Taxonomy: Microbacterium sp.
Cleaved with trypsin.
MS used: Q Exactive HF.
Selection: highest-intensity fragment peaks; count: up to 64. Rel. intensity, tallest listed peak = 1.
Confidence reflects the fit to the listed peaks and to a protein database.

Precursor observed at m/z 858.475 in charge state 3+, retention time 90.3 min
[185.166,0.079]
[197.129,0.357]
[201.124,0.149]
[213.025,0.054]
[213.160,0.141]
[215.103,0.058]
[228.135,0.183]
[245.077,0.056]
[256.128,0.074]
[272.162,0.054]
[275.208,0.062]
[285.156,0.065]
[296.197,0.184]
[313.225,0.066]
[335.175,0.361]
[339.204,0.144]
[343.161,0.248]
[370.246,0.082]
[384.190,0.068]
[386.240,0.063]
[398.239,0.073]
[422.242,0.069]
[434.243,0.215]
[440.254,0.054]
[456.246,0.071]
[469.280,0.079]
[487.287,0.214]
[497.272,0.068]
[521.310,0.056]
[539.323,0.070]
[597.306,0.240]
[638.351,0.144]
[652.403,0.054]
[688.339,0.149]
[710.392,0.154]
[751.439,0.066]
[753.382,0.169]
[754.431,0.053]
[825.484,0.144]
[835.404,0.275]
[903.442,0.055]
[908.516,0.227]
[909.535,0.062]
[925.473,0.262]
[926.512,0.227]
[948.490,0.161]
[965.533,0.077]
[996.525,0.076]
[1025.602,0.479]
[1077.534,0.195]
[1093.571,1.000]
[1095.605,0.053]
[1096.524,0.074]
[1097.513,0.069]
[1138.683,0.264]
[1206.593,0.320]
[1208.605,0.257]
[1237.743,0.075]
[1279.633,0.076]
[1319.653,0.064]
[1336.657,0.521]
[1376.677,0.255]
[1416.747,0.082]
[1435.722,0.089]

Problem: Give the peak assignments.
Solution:
185.166 → internal-VL-CO
201.124 → internal-TV
213.160 → internal-VL
256.128 → b3-NH3
272.162 → internal-GIT
335.175 → y3
339.204 → internal-PGIA
343.161 → internal-VGAD
384.190 → internal-PASQ
386.240 → b4
434.243 → y4
440.254 → internal-PGIAT
469.280 → b5-H2O
487.287 → b5
497.272 → internal-PASQL
597.306 → y5
710.392 → y6
825.484 → b9
908.516 → b10-H2O
925.473 → y8
996.525 → y9
1025.602 → b11
1093.571 → y10
1138.683 → b12
1208.605 → y11
1237.743 → b13
1279.633 → y12
1336.657 → y13
1435.722 → y14

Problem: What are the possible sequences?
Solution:
#1 SKGITPGIATVLVGADPASQLYVGMK: very high, 99%
Apparently also in the isolation window: LGGIGIEEIFAENQAR (2+), giving b3 228.135, b5 398.239, y6 688.339, y7 835.404, y8 948.490, y9 1077.534, y11 1319.653, y12 1376.677